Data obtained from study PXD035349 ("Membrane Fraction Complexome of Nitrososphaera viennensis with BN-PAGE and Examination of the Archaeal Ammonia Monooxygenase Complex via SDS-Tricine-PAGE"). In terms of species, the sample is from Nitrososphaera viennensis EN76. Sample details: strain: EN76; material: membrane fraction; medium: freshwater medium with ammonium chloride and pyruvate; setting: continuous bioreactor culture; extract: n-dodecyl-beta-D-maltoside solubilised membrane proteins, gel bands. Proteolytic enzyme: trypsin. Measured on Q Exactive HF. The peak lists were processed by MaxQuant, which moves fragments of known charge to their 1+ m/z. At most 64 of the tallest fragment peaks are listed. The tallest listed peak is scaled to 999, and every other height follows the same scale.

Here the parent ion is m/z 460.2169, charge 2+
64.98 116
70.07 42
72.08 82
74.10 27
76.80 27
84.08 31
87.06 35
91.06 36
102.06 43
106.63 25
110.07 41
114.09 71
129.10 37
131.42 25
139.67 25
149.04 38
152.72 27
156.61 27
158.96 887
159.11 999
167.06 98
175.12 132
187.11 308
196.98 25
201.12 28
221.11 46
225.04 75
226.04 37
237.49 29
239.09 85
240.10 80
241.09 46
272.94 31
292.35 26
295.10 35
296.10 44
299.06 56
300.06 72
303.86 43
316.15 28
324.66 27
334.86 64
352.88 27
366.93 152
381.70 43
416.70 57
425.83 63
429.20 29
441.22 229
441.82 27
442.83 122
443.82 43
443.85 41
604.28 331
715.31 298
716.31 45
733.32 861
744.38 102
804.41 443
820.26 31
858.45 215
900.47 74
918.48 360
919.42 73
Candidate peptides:
1. SVEYHER, probability 0.99
PTMs: none
Formula: C39H58N12O14
Precursor mass error: -0.3 ppm
Explained intensity: 45%
Bonds covered: 5 of 6
Protein: NADH-quinone oxidoreductase subunit C (nuoC, A0A060HQG4)
Taxon: Nitrososphaera viennensis
Ions assigned: 175.12 (y1) | 441.22 (y3) | 604.28 (y4) | 733.32 (y5) | 416.70 (y6^2) | 187.11 (b2) | 316.15 (b3) | 715.31 (y5-H2O) | 159.11 (a2) | 919.42 (precursor) | 72.08 (immonium V) | 102.06 (immonium E) | 110.07 (immonium H)